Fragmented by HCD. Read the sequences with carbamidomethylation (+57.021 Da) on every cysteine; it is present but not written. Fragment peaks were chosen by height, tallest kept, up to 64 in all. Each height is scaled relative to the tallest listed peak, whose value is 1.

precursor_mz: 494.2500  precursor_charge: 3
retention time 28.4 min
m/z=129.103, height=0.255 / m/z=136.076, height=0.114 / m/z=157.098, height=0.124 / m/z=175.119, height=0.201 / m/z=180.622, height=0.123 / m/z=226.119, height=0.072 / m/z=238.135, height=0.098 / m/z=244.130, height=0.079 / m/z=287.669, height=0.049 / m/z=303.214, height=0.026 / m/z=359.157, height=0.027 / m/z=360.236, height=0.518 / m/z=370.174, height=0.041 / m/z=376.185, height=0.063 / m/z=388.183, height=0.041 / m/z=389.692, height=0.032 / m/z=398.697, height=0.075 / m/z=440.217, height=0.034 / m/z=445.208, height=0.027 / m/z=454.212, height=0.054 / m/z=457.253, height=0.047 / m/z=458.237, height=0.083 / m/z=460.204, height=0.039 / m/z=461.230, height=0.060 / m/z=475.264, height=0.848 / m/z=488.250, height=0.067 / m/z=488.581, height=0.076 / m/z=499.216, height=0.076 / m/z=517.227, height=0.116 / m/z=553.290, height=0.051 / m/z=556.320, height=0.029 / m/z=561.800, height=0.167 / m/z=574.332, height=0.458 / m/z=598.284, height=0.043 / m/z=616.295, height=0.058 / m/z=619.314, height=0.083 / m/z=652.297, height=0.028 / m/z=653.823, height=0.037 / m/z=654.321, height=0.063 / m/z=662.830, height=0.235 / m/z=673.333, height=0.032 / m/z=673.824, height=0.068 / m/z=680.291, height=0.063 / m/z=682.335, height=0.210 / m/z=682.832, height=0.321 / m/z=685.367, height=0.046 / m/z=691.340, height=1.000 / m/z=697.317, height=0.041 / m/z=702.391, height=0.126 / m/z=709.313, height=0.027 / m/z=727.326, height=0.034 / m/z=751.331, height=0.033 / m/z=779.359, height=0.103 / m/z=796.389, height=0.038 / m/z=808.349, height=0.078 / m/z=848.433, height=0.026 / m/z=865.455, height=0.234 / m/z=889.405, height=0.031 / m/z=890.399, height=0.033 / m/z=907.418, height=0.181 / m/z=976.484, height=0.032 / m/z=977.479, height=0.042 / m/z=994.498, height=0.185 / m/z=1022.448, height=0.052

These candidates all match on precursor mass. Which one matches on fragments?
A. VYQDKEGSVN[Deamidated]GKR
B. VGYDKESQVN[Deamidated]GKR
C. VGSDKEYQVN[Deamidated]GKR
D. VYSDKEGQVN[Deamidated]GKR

Choice C (VGSDKEYQVN[Deamidated]GKR).

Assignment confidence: 0.90
Assigned peaks: a2 (129.103) | imm(Y) (136.076) | b2 (157.098) | y1 (175.119) | y3++ (180.622) | b3-H2O (226.119) | y4++ (238.135) | b3 (244.130) | y5++ (287.669) | y2 (303.214) | b4 (359.157) | y3 (360.236) | int GSDK (388.183) | b8-H2O++ (445.208) | b8++ (454.212) | y4-H2O (457.253) | y4-NH3 (458.237) | int SDKE (460.204) | y12+++ (461.230) | y4 (475.264) | precursor-H2O+++ (488.250) | precursor-NH3+++ (488.581) | y9-NH3++ (553.290) | y9++ (561.800) | y5 (574.332) | b6-H2O (598.284) | b6 (616.295) | y10++ (619.314) | b12++ (653.823) | y11-NH3++ (654.321) | y11++ (662.830) | y12-H2O++ (682.335) | y12-NH3++ (682.832) | y6-NH3 (685.367) | y12++ (691.340) | y6 (702.391) | b7 (779.359) | y7-NH3 (848.433) | y7 (865.455) | b8-H2O (889.405) | b8-NH3 (890.399) | b8 (907.418) | y8-H2O (976.484) | y8-NH3 (977.479) | y8 (994.498)